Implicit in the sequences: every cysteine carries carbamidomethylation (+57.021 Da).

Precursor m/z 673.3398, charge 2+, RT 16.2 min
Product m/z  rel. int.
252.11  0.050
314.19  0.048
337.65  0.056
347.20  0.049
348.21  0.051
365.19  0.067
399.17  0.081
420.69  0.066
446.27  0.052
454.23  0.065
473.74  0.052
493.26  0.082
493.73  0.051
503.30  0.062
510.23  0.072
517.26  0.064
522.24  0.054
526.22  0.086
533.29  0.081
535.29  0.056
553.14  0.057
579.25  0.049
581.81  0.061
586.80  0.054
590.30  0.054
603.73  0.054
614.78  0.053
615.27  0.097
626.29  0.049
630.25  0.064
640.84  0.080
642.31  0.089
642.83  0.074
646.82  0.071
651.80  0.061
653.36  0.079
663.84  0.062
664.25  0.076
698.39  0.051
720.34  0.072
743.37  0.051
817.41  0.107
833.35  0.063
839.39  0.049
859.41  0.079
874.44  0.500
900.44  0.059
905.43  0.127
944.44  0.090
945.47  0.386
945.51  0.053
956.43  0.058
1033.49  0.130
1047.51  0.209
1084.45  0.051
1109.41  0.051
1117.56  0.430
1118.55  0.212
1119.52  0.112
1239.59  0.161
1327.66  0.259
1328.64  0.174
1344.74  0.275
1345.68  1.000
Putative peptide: EVATAGQNEVATR
Est. probability: 0.99
Modified residues: none | Molecular formula: C54H92N18O22 | Calculated mass: 1344.6634 Da | Matched intensity: 22% | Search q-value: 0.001 | Protein: Glutamine synthetase (glnA, P0A9C7) | Residues: 213-225
Peak labels:
mz,ion
347.20,y3 +ATR
446.27,y4 +V
817.41,y7 +QNE
874.44,y8 +G
945.47,y9 +A
1117.56,y11 +AT
454.23,b5-H2O

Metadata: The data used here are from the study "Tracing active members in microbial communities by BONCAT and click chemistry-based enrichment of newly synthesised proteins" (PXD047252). The study covers Saccharomyces cerevisiae and Escherichia coli str. K-12 substr. W3110. The sample: extract: newly synthesised protein eluate (amino acid-blocked streptavidin beads). Enzymatic digestion was performed using trypsin. Acquired on Bruker Daltonics timsTOF series.